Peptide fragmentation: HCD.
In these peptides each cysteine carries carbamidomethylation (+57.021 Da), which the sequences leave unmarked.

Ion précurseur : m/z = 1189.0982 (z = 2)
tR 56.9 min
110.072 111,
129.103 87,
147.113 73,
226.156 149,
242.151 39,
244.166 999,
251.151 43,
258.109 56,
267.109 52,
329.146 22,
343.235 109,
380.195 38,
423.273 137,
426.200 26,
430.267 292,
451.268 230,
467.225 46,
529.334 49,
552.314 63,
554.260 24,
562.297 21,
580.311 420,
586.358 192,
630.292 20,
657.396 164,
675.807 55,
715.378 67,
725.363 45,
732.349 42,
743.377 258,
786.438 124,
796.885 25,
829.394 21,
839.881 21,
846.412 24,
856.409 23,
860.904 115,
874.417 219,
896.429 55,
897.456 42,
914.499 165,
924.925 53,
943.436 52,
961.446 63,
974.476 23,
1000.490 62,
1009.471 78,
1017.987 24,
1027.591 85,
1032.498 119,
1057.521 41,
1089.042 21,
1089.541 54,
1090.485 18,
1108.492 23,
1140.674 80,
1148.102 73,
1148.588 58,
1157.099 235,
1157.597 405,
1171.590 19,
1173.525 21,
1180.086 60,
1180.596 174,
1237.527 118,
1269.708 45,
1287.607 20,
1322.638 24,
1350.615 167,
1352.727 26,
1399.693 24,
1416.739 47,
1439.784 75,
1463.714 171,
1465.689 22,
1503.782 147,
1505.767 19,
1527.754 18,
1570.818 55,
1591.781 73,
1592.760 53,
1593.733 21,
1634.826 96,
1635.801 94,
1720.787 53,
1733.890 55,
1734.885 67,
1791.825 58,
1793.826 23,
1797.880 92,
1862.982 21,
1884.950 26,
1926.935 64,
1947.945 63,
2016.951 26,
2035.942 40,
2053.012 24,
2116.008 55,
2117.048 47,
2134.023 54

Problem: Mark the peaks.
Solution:
- y2, 244.166
- b5, 580.311
- prec-CH4SO(2+) 13C, 1157.597
- y4, 430.267
- b6, 743.377
- prec-CH4SO(2+), 1157.099
- b4, 451.268
- b7, 874.417
- y6, 586.358
- prec-NH3(2+), 1180.596
- b12, 1463.714
- b11, 1350.615
- y9, 914.499
- y7, 657.396
- y2-H2O, 226.156
- y14, 1503.782
- a4, 423.273
- y8, 786.438
- y18(2+), 1032.498
- b10, 1237.527
- b14(2+), 860.904
- immonium H, 110.072
- y3, 343.235
- y15, 1634.826
- y16, 1797.880
- y1-H2O, 129.103
- y10, 1027.591
- y11, 1140.674
- b18-NH3(2+), 1009.471
- y14-CH4SO, 1439.784
- y1, 147.113
- b13, 1591.781
- y16-CH4SO 13C, 1734.885
- a6, 715.378
- y17, 1926.935
- b17, 1947.945
- b8, 961.446
- a5, 552.314
- prec-H2O(2+), 1180.086
- b15, 1791.825
- internal QE, 258.109
- b15(2+), 896.429
- y15-CH4SO, 1570.818
- b11(2+), 675.807
- y16-CH4SO, 1733.890
- b19-H2O, 2116.008
- b19, 2134.023
- b14, 1720.787
- b16(2+), 924.925
- b8-H2O, 943.436
- internal HE, 267.109
- y5, 529.334
- y13, 1416.739
- internal SLHE, 467.225
- b6-H2O, 725.363
- y12, 1269.708
- internal LH, 251.151
- y9-NH3, 897.456
- b12(2+), 732.349
- internal LQ, 242.151
- internal LHE, 380.195
- b18-H2O, 2016.951
- b18(2+), 1017.987
- b12-CH4SO, 1399.693
- b17(2+), 974.476
- b9, 1108.492
- b7-H2O, 856.409
- internal QEA, 329.146
- y19(2+), 1089.042
- b10-CH4SO, 1173.525
- b5-H2O, 562.297
- b13-CH4SO, 1527.754
- b9-H2O, 1090.485

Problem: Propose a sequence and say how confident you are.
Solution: LSLHEYMSM[Oxidation]ELLQEAGVSVPK
Chance of being right: 99%

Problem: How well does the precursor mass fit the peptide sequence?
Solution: Since the calculated m/z is 1189.0925, the error works out to +4.8 ppm.

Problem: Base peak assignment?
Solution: The ion observed at m/z 244.166 is y2. It represents the last 2 residues (PK), charge 1+.

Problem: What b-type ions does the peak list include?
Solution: b4, b5, b6, b7, b8, b9, b10, b11, b12, b13, b14, b15, b16, b17, b18 and b19.

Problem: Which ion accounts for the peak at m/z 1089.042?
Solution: Ion y19(2+) is the peak at m/z 1089.042: the last 19 residues (LHEYMSMELLQEAGVSVPK), charge 2+.